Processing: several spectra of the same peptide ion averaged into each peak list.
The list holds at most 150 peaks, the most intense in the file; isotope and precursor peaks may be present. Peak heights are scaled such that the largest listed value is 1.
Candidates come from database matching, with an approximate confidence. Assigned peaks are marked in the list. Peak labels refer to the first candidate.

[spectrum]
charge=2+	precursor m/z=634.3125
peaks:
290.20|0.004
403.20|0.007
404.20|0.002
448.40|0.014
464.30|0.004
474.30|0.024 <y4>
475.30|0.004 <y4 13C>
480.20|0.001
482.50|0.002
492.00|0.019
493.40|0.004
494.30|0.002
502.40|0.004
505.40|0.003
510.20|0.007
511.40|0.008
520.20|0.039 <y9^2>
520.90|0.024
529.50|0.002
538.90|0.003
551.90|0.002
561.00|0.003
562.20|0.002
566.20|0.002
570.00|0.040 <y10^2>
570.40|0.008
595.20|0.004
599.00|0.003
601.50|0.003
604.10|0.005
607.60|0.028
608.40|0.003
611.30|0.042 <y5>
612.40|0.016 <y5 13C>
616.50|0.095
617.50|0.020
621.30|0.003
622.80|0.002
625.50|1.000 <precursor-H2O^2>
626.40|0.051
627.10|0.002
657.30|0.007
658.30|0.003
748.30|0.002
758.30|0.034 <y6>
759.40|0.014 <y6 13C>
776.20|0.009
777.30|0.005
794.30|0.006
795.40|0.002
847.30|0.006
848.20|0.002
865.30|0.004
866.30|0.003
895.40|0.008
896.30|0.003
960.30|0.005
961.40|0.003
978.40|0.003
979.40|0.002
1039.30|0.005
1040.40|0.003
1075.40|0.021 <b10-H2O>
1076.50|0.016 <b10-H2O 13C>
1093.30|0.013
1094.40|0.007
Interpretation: EVGSHFHALDR
ID confidence: 0.99
Modifications: none | Formula: C55H82N18O17 | Monoisotopic mass: 1266.6105 Da | Protein's organism: Escherichia coli | Stretches of unproven order: G3-H5, A8-R11

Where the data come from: In terms of species, the sample is from Escherichia coli. Fragmentation method: CID. Expect fragment mass errors of up to 0.5 m/z.